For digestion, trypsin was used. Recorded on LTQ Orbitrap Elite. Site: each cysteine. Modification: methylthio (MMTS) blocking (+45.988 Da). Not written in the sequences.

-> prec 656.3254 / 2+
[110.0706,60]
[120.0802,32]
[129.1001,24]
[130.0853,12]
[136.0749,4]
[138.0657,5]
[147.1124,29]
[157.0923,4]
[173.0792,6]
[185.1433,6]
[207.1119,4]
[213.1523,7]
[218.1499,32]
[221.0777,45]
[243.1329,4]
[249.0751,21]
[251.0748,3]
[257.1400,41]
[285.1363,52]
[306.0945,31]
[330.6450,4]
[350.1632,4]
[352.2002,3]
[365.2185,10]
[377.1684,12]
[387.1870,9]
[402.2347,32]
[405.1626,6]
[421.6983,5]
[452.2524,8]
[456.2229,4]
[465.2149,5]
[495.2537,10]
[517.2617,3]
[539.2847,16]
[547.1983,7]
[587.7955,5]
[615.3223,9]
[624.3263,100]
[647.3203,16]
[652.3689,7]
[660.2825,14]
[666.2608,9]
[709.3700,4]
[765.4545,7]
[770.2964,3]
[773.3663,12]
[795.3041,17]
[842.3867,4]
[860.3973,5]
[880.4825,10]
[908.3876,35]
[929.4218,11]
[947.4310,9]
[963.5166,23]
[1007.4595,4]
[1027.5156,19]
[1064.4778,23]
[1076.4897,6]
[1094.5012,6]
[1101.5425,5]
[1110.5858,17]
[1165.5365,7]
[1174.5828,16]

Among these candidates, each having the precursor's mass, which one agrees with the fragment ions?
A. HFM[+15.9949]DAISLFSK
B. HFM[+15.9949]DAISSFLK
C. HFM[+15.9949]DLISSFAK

The peptide is HFM[+15.9949]DLISSFAK (C).

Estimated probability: 0.99
Annotation: y(1) = 147.1124, y(2) = 218.1499, y(3) = 365.2185, y(4) = 452.2524, y(5) = 539.2847, y(6) = 652.3689, y(7) = 765.4545, y(8) = 880.4825, y(9) = 1027.5156, y(10) = 1174.5828, y(10)++ = 587.7955, b(2) = 285.1363, b(4) = 547.1983, b(5) = 660.2825, b(5)++ = 330.6450, b(6) = 773.3663, b(6)++ = 387.1870, b(7) = 860.3973, b(8) = 947.4310, b(9) = 1094.5012, b(10) = 1165.5365, y(1)-NH3 = 130.0853, y(9)-CH4SO = 963.5166, y(10)-CH4SO = 1110.5858, b(6)-CH4SO = 709.3700, b(7)-H2O = 842.3867, b(7)-H2O++ = 421.6983, b(8)-H2O = 929.4218, b(8)-H2O++ = 465.2149, b(9)-H2O = 1076.4897, b(10)-CH4SO = 1101.5425, a(2) = 257.1400, prec-CH4SO++ = 624.3263, prec-H2O++ = 647.3203, imm(H) = 110.0706, imm(F) = 120.0802